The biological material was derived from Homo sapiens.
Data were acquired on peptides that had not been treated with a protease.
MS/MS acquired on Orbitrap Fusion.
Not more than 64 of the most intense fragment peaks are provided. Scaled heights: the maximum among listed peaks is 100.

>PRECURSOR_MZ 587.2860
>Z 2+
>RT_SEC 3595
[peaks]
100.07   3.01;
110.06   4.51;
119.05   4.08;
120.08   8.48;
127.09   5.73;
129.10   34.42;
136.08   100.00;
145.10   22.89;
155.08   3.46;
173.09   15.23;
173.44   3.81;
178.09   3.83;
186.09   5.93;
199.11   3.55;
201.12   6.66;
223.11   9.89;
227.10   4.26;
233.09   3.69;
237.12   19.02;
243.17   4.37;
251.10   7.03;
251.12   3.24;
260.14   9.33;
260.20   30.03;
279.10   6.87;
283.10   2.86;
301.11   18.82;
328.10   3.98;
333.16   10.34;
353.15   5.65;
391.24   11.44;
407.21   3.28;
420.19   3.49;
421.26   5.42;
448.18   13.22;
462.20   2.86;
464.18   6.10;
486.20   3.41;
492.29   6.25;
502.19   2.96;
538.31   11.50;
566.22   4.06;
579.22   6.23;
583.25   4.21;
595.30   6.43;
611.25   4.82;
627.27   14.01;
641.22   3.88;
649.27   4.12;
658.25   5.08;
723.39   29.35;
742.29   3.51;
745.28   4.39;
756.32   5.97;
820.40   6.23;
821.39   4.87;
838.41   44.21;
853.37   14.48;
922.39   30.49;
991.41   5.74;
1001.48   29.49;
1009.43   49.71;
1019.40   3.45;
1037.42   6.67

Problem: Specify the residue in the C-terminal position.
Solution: That is leucine or isoleucine (L/I).

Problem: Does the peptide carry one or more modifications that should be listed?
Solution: No, none to report.

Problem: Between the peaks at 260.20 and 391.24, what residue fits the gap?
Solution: A gap of 131.04 fits methionine (M), residue mass 131.04.

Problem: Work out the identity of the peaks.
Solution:
ion	m/z
y2	260.20
y3	391.24
y4	538.31
y6	723.39
y7	838.41
y8	1001.48
b2	173.09
y2-NH3	243.17
y7-H2O	820.40
y7-NH3	821.39
b2-H2O	155.08
a2	145.10
internal GQ	186.09
internal YD-CO	251.10
internal MK	260.14
internal YD	279.10
internal DGQ	301.11
internal GQF	333.16
internal FMK	407.21
internal DGQF	448.18
internal YDGQ	464.18
immonium F	120.08
immonium Y	136.08

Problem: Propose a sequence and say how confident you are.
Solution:
- ATYDGQFMKL (almost certain)

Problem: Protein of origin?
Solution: Pappalysin-1 (PAPPA, Q13219), residues 201 to 210.